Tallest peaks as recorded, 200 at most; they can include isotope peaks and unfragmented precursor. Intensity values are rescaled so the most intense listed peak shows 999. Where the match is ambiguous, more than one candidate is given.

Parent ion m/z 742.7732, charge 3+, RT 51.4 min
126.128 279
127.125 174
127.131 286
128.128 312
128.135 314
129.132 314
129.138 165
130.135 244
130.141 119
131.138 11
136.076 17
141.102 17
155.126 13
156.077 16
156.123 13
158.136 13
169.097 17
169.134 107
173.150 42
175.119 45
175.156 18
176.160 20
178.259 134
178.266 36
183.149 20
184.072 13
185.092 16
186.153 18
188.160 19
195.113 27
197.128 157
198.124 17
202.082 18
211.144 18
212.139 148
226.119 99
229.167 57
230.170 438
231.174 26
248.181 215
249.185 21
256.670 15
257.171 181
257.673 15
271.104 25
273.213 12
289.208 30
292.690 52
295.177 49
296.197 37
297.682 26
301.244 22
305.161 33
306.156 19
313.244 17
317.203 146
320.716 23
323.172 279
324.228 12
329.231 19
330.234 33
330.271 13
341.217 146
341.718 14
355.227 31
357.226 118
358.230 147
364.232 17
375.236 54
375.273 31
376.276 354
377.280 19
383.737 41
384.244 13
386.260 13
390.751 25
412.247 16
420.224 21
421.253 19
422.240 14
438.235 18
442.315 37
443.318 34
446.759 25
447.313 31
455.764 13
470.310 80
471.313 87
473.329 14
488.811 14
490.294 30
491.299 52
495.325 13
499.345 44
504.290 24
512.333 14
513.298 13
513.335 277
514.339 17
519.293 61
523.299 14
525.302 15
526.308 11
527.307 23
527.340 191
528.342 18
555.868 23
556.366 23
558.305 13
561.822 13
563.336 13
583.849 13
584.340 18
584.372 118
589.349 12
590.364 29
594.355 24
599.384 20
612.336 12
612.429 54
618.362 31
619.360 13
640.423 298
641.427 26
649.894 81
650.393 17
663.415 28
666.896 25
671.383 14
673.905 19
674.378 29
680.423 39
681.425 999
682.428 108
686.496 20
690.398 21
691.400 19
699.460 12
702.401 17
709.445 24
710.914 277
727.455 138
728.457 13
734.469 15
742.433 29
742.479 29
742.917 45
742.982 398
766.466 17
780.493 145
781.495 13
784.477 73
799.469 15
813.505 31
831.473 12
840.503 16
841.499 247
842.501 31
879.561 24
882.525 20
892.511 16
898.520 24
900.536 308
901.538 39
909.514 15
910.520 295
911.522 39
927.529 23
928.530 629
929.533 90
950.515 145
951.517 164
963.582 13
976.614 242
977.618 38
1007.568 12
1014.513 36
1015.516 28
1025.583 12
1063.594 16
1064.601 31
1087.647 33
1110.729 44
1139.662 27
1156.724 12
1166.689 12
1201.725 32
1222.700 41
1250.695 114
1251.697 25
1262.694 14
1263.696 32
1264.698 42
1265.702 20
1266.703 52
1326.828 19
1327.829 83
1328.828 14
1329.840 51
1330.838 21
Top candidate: [TMT6plex]-SPLLSGGSPPQPVVPAHK[TMT6plex]
Conf.: high
Modifications: a TMT 6/10/11-plex tag on the N-terminus and a TMT 6/10/11-plex tag on K18
Monoisotopic mass: 2225.2938 Da
Precursor mass error: +1.8 ppm
Intensity explained: 69%
Backbone bonds with an ion: 15 of 17
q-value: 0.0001
Neutral mass: 2225.298 Da
Order taken from the database: P2-L3, P10-Q11
Fragment ions: 376.276 y1; 513.335 y2; 257.171 y2++; 584.372 y3; 292.690 y3++; 681.425 y4; 341.217 y4++; 780.493 y5; 390.751 y5++; 879.561 y6; 976.614 y7; 488.811 y7++; 1201.725 y9; 649.894 y10++; 317.203 b1; 527.340 b3; 640.423 b4; 727.455 b5; 784.477 b6; 841.499 b7; 928.530 b8; 1025.583 b9; 1250.695 b11; 495.325 y2-H2O; 663.415 y4-H2O; 1087.647 y8-NH3; 898.520 y16-NH3++; 709.445 b5-H2O; 766.466 b6-H2O; 910.520 b8-H2O; 1007.568 b9-H2O; 289.208 a1; 386.260 a2; 499.345 a3; 612.429 a4; 699.460 a5; 813.505 a7; 900.536 a8; 1222.700 a11; 141.102 int(PA-CO); 169.097 int(PA); 169.134 int(PV-CO); 183.149 int(PL-CO); 184.072 int(SGG-H2O); 185.092 int(SP); 195.113 int(PP); 197.128 int(PV); 198.124 int(PQ-CO); 202.082 int(SGG); 211.144 int(PL); 226.119 int(PQ); 296.197 int(PVV); 306.156 int(PAH); 323.172 int(PPQ); 324.228 int(PLL); 420.224 int(PPQP); 422.240 int(PQPV); 519.293 int(PPQPV); 525.302 int(PLLSGG); 618.362 int(PPQPVV); 230.170 intact tag; 126.128 reporter ion; 127.125 reporter ion; 127.131 reporter ion; 128.128 reporter ion; 128.135 reporter ion; 129.132 reporter ion; 129.138 reporter ion; 130.135 reporter ion; 130.141 reporter ion; 131.138 reporter ion; 231.174 intact tag iso1; 257.673 y2++ iso1; 341.718 y4++ iso1; 377.280 y1 iso1; 514.339 y2 iso1; 528.342 b3 iso1; 619.360 int(PPQPVV) iso1; 641.427 b4 iso1; 650.393 y10++ iso1; 682.428 y4 iso1; 728.457 b5 iso1; 781.495 y5 iso1; 842.501 b7 iso1; 901.538 a8 iso1; 911.522 b8-H2O iso1; 929.533 b8 iso1; 977.618 y7 iso1; 1251.697 b11 iso1

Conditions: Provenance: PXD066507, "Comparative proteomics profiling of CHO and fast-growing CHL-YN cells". The sample under study is from Cricetulus griseus. Sample details: tmt channels: CHO-K1-IgG cells, CHL-YN-IgG cells, lung tissue (triplicates); fraction: 24. The proteins underwent trypsin digestion. Fragment spectra were generated by HCD and measured on Orbitrap Fusion Lumos.